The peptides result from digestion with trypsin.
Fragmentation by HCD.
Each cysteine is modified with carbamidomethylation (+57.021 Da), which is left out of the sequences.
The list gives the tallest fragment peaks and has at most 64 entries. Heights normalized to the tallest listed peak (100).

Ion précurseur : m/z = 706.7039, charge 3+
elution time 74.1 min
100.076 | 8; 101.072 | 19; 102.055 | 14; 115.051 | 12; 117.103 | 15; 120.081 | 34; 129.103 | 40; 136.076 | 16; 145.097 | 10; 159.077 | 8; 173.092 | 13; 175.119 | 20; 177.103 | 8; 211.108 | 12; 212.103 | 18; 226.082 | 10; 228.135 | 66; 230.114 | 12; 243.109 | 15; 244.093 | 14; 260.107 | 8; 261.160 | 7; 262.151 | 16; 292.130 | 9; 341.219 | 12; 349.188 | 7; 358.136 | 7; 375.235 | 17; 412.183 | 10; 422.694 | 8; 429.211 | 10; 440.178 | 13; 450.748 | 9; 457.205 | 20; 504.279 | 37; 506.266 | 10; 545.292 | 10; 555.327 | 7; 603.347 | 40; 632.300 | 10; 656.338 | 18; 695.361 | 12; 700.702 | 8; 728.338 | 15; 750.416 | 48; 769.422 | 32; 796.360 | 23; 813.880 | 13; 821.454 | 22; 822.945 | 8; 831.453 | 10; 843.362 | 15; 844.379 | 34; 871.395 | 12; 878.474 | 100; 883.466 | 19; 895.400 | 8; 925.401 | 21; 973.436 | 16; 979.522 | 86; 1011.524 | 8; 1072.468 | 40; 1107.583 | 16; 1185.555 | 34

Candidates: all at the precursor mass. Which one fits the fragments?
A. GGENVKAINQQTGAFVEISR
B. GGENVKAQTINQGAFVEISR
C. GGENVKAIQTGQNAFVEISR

Option A: GGENVKAINQQTGAFVEISR. How many b and y ions match? 20 for A, 14 for B and 14 for C.

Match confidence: 0.99
Ions assigned:
mz,ion
101.072,imm. Q
102.055,imm. E
115.051,b2+
120.081,imm. F
159.077,int(TG)
175.119,y1+
212.103,int(QT-H2O)
226.082,b3-H2O+
228.135,int(IN)
230.114,int(QT)
243.109,int(NQ)
244.093,b3+
262.151,y2+
358.136,b4+
375.235,y3+
429.211,a5+
440.178,b5-NH3+
457.205,b5+
504.279,y4+
506.266,b10++
545.292,y10-H2O++
603.347,y5+
656.338,b7+
700.702,precursor-H2O+++
750.416,y6+
769.422,b8+
821.454,y7+
822.945,y15-NH3++
831.453,y15++
878.474,y8+
883.466,b9+
979.522,y9+
1011.524,b10+
1107.583,y10+